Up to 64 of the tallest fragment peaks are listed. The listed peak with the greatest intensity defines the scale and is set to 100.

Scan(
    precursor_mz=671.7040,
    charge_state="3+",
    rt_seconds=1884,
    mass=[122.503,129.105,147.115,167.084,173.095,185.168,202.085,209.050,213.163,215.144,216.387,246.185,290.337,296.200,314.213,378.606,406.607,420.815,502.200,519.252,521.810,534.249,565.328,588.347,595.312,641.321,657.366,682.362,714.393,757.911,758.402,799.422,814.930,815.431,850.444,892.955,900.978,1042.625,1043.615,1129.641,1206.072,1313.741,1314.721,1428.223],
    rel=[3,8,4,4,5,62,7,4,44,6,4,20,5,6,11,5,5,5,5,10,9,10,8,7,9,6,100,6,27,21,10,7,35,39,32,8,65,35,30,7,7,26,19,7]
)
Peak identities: a(2) 185.168 | b(2) 213.163 | b(3)-H2O 296.200 | b(3) 314.213 | y(9) 2+ 521.810 | y(10) 2+ 565.328 | y(12) 2+ 657.366 | b(7)-H2O 682.362 | y(13) 2+ 714.393 | y(14) 2+ 757.911 | y(15) 2+ 814.930 | y(15) 2+ iso1 815.431 | y(16) 2+ 850.444 | y(17) 2+ 900.978 | y(9) 1042.625 | y(10) 1129.641 | y(12) 1313.741
Matches:
  VLTANSNPSSPSAAKRRRT 90%
PTMs: none
Formula: C82H145N31O28
Theoretical neutral mass: 2012.0875 Da
Mass error: +1.3 ppm
Explained intensity: 71%
Bond coverage: 8 of 18
Protein: MRG/MORF4L-binding protein (MRGBP, Q9NV56)
Protein positions: 186-204
Species: Homo sapiens
Precursor neutral mass: 2012.090 Da

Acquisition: The sample was obtained from Homo sapiens. Fragmentation method: HCD.